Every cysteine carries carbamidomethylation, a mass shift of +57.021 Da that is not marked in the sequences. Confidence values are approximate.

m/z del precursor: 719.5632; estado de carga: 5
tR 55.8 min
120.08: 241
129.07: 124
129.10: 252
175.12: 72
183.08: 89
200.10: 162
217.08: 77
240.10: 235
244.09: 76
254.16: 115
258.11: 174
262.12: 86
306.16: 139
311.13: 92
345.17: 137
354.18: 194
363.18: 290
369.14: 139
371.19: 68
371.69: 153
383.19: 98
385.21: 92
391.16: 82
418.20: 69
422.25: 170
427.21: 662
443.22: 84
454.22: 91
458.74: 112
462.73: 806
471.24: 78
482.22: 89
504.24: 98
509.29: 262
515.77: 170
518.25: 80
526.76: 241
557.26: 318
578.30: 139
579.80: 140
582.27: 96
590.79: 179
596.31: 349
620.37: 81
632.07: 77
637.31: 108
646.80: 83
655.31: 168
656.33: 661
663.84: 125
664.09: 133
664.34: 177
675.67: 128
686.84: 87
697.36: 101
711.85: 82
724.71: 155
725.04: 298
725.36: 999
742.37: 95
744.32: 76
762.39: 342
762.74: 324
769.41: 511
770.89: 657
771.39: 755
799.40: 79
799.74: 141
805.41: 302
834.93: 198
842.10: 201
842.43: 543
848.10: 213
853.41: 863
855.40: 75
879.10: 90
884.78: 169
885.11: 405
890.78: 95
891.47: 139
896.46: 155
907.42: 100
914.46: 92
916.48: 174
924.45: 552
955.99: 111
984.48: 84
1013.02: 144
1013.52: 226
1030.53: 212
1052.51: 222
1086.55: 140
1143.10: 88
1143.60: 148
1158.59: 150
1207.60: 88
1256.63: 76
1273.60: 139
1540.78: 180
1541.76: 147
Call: RPPASSEQAQQELFNELKPAVDGANFIVNHMR [99%]
PTMs: none | Molecular formula: C156H245N47O49S | Calculated monoisotopic mass: 3592.7845 Da | Intensity explained: 79% | Bonds covered: 27 of 31 | Protein: Acetylcholine receptor subunit delta (CHRND, Q07001) | Location: 419-450 | Order not fixed by the main ion series: R1-P2, P3-A4, P19-A20, G23-A24
Fragment matches:
* 120.08 = imm. F
* 129.07 = int. GA
* 175.12 = y1
* 200.10 = int. QA
* 217.08 = int. SE
* 240.10 = int. EQ-H2O
* 244.09 = int. NE
* 254.16 = b2
* 258.11 = int. EQ
* 262.12 = int. FN
* 306.16 = y2
* 354.18 = b7-H2O²⁺
* 363.18 = b7²⁺
* 371.19 = int. QEL
* 383.19 = int. PAVD
* 385.21 = y6²⁺
* 418.20 = b8-H2O²⁺
* 422.25 = b4
* 427.21 = b8²⁺
* 443.22 = y3
* 454.22 = b9-NH3²⁺
* 458.74 = y7²⁺
* 462.73 = b9²⁺
* 504.24 = int. ELFN
* 509.29 = b5
* 515.77 = y8²⁺
* 518.25 = b10-NH3²⁺
* 526.76 = b10²⁺
* 557.26 = y4
* 578.30 = b6-H2O
* 579.80 = y10²⁺
* 582.27 = b11-NH3²⁺
* 590.79 = b11²⁺
* 596.31 = b6
* 637.31 = y11²⁺
* 646.80 = b12-NH3²⁺
* 655.31 = b12²⁺
* 656.33 = y5
* 675.67 = y18³⁺
* 686.84 = y12²⁺
* 697.36 = a7
* 711.85 = b13²⁺
* 724.71 = y19³⁺
* 725.04 = y19³⁺ 13C
* 725.36 = b7
* 762.39 = y20³⁺
* 769.41 = y6
* 770.89 = y14²⁺
* 771.39 = y14²⁺ 13C
* 805.41 = y21³⁺
* 834.93 = y15²⁺
* 848.10 = y22³⁺
* 853.41 = b8
* 890.78 = y23³⁺
* 891.47 = y16²⁺
* 896.46 = a9
* 907.42 = b9-NH3
* 914.46 = y24³⁺
* 916.48 = y7
* 924.45 = b9
* 955.99 = y17²⁺
* 1013.02 = y18²⁺
* 1013.52 = y18²⁺ 13C
* 1030.53 = y8
* 1052.51 = b10
* 1086.55 = y19²⁺
* 1143.10 = y20²⁺
* 1143.60 = y20²⁺ 13C
* 1158.59 = y10
* 1207.60 = y21²⁺
* 1273.60 = y11
* 1540.78 = y14

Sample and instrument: Sample source (organism): Homo sapiens. Proteins were digested with trypsin. MS2 fragmentation method: HCD.